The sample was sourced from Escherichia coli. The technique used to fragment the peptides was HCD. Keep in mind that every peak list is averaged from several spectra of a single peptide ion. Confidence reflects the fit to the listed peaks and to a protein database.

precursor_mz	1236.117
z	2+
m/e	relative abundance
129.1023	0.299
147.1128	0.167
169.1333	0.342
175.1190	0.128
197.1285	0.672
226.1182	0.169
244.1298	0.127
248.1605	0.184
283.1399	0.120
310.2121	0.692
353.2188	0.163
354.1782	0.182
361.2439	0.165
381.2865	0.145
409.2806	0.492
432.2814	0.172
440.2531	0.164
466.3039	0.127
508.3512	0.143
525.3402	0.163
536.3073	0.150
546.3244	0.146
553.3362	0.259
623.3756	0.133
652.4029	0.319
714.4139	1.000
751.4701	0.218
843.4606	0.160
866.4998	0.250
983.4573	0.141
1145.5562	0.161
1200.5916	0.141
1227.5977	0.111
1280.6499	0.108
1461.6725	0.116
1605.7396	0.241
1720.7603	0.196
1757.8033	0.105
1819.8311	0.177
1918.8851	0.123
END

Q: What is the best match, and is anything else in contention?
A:
#1 DKPVIVVDGSGMQC(+71.04)QEPANALTK (0.99)

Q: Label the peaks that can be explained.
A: 147.1128 is y1, 248.1605 is y2, 361.2439 is y3, 432.2814 is y4, 546.3244 is y5, 714.4139 is y7, 843.4606 is y8, 1145.5562 is y10, 1461.6725 is y13, 1605.7396 is y15, 1720.7603 is y16, 1819.8311 is y17, 1918.8851 is y18, 244.1298 is b2, 440.2531 is b4, 553.3362 is b5, 652.4029 is b6, 751.4701 is b7, 866.4998 is b8, 1757.8033 is b16, 129.1023 is y1-H2O, 226.1182 is b2-H2O, 536.3073 is b5-NH3, 525.3402 is a5, 1227.5977 is precursor-NH3^2+, 169.1333 is internal PV-CO, 197.1285 is internal PV, 283.1399 is internal PAN, 310.2121 is internal PVI, 354.1782 is internal PANA, 409.2806 is internal PVIV, 508.3512 is internal PVIVV, 623.3756 is internal PVIVVD

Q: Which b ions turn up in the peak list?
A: b2, b4, b5, b6, b7, b8 and b16.

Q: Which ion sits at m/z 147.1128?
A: m/z 147.1128: y1, the last residue (K), charge 1+.

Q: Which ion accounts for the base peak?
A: The identity of the m/z 714.4139 peak is y7: the last 7 residues (PANALTK), charge 1+.

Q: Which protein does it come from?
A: Uncharacterized protein YibN (yibN, P0AG27), residues 94 to 116.